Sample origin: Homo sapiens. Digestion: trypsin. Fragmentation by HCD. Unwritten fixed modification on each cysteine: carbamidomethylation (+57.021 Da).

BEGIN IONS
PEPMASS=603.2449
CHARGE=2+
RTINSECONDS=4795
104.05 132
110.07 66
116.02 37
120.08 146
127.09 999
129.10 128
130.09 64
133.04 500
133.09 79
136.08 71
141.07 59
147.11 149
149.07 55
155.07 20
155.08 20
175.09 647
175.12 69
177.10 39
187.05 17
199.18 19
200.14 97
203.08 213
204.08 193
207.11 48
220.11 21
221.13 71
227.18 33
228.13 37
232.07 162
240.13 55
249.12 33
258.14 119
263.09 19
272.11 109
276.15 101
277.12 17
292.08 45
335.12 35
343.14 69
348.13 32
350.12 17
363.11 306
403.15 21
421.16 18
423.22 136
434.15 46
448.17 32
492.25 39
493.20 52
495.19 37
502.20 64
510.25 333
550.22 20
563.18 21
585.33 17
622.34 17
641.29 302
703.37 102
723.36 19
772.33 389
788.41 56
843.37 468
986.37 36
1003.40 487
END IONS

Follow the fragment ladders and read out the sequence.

The precursor's neutral mass is 1204.475 Da, given m/z 603.2449 and charge 2+.

y ladder, starting at 19.018 for water plus a proton, read from the C-terminus:
y1 147.11: +128.09 = K
y2 276.15: +129.04 = E
y3 423.22: +147.07 = F
y4 510.25: +87.03 = S
y5 641.29: +131.04 = M
y6 772.33: +131.04 = M
y7 843.37: +71.04 = A
y8 1003.40: +160.03 = C(+57.02)
Gap from the last y ion to MH+: 202.08 = a gap that may be A + M, or T + T (this step gives no order)

b fragments, read from the N-terminus, starting with one proton (1.007):
b2 203.08: +202.07 = a gap that may be A + M, or D + S (this step gives no order)
b3 363.11: +160.03 = C(+57.02)
b4 434.15: +71.04 = A

Combined: <gap 202.07>CAMMSFEK. These steps give only the mass of each gap.

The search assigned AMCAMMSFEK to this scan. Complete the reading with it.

202.07 Da is AM, whose residues add up to 202.078.
The whole peptide comes to 1204.475 Da, against 1204.475 measured.

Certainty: near certain
Assignments:
175.09	a2
133.04	immonium C(cam)
1003.40	y8
843.37	y7
772.33	y6
510.25	y4
363.11	b3
641.29	y5
203.08	b2
204.08	int CA-CO
232.07	int CA
147.11	y1
120.08	immonium F
423.22	y3
104.05	immonium M
129.10	y1-H2O
258.14	y2-H2O
276.15	y2
130.09	y1-NH3
502.20	y8²⁺
493.20	y8-H2O²⁺
434.15	b4
292.08	int MC
492.25	y4-H2O
495.19	int MSFE
986.37	y8-NH3
335.12	a3
249.12	int FE-CO
263.09	int MM
421.16	int AMMS
277.12	int FE
350.12	int MMS